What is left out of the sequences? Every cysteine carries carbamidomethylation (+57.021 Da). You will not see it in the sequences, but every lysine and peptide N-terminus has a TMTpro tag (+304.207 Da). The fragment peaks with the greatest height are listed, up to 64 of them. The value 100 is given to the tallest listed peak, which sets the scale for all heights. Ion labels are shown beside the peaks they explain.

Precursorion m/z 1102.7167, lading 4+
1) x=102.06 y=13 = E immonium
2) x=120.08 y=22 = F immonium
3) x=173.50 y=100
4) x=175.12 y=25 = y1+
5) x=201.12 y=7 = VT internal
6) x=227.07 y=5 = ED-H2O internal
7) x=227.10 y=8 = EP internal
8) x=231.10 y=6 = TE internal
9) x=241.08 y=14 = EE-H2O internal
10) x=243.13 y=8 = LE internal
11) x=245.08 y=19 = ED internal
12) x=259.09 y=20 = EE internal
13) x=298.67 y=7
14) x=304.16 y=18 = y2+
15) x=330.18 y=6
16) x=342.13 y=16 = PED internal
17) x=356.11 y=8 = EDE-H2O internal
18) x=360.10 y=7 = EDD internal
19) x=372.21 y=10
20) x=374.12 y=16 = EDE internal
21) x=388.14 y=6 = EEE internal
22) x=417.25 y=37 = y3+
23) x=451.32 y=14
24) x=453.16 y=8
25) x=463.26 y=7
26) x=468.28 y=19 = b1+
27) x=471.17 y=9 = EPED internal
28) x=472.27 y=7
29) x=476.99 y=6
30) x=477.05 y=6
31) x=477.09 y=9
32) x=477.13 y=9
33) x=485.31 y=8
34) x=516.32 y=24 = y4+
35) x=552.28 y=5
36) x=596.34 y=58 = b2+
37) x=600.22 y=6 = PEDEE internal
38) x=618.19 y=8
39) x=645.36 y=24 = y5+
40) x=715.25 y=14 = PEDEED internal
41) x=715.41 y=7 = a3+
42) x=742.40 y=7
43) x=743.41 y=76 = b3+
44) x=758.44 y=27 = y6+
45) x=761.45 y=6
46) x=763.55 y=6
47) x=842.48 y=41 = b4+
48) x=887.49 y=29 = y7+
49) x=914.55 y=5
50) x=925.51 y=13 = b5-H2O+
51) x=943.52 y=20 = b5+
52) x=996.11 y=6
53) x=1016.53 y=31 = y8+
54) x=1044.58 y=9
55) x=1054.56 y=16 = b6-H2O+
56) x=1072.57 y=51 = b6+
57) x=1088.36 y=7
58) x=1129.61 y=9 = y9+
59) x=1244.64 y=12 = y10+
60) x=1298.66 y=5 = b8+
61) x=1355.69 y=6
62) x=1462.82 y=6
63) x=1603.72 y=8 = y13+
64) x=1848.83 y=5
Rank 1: YQFVTEPEDEEDEEDEEEEEDDEDLEELEVLER
Posterior probability: 0.99
Could also be: none found
Chemical formula: C178[13C]7H272N38[15N]2O84
Error: -0.9 ppm
Bonds covered: 18 of 32
Source protein: Reticulon-4 (Rtn4, Q99P72)
Measured neutral mass: 4406.838 Da

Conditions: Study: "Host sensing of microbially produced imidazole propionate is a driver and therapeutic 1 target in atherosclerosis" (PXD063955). Sample source (organism): Mus musculus. The digesting enzyme was trypsin. Mass spectrometer: Orbitrap Fusion. Fragmentation method: HCD.